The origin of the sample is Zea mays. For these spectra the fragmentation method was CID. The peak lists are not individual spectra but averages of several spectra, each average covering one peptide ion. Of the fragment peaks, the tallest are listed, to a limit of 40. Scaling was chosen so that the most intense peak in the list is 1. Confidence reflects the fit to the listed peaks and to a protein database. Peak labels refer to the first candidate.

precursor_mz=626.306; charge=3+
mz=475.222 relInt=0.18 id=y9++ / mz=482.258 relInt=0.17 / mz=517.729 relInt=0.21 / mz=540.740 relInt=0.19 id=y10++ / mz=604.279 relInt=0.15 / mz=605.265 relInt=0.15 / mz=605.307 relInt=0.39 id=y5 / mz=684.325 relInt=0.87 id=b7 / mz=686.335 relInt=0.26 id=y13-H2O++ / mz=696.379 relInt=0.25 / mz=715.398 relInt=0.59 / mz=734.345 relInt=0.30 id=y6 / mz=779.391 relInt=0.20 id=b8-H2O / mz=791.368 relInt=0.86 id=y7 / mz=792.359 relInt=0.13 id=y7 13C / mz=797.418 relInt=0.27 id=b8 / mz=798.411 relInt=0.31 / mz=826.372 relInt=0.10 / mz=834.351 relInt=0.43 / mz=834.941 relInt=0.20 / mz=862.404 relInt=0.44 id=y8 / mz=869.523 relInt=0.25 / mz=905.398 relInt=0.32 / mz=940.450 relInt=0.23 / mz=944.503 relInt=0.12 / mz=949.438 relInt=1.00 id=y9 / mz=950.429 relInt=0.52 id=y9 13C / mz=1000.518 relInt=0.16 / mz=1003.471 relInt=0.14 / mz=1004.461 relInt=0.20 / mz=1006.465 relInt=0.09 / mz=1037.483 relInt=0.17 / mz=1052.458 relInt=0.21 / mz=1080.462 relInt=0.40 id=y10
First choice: AMGVEPVIMSAGELESEK [90%]
Modified residues: none; Formula: C79H133N19O29S2; Monoisotopic mass: 1875.8958 Da; Cleavages seen: 7 of 17; Order not shown by the fragments: A1-V7, L14-K18